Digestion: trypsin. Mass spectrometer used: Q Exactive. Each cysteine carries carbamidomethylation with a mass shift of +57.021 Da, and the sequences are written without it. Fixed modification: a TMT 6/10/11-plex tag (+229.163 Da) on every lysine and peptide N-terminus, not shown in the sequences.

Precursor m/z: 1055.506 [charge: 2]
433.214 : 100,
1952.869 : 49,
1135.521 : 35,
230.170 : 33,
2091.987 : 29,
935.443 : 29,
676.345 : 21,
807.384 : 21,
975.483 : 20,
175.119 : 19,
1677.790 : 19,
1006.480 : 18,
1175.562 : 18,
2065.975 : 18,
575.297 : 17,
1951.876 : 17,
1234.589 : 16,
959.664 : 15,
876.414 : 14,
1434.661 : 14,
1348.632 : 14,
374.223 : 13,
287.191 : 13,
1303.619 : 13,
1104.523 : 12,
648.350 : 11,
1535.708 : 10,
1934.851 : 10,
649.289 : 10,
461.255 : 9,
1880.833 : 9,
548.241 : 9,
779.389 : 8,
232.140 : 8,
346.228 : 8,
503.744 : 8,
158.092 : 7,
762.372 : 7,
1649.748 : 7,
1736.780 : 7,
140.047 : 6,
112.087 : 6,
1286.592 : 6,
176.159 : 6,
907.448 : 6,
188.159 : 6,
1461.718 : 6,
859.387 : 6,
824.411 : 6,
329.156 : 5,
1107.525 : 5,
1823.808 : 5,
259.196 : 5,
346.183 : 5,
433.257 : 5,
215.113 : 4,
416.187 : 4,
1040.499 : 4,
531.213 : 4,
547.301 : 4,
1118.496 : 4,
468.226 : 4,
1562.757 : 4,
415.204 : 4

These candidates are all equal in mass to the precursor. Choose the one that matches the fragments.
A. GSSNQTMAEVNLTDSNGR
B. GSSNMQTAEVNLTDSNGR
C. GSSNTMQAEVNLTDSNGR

Best fit: C
Matches among the b and y ions: 27 for A, 27 for B and 31 for C.

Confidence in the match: 99%
Matched peaks: 175.119 (y1 +R); 232.140 (y2 +G); 346.183 (y3 +N); 433.214 (y4 +S); 548.241 (y5 +D); 649.289 (y6 +T); 762.372 (y7 +L); 876.414 (y8 +N); 975.483 (y9 +V); 1104.523 (y10 +E); 1175.562 (y11 +A); 1303.619 (y12 +Q); 1434.661 (y13 +M); 1535.708 (y14 +T); 1649.748 (y15 +N); 1736.780 (y16 +S); 1823.808 (y17 +S); 287.191 (b1 +G); 374.223 (b2 +S); 461.255 (b3 +S); 575.297 (b4 +N); 676.345 (b5 +T); 807.384 (b6 +M); 935.443 (b7 +Q); 1006.480 (b8 +A); 1135.521 (b9 +E); 1234.589 (b10 +V); 1348.632 (b11 +N); 1461.718 (b12 +L); 1562.757 (b13 +T); 1677.790 (b14 +D); 158.092 (y1-NH3); 215.113 (y2-NH3); 329.156 (y3-NH3); 415.204 (y4-H2O); 416.187 (y4-NH3); 531.213 (y5-NH3); 859.387 (y8-NH3); 1286.592 (y12-NH3); 1118.496 (b9-NH3); 259.196 (a1); 346.228 (a2); 433.257 (a3); 547.301 (a4); 648.350 (a5); 779.389 (a6); 907.448 (a7); 1107.525 (a9); 112.087 (R-NH3 immonium); 230.170 (whole tag)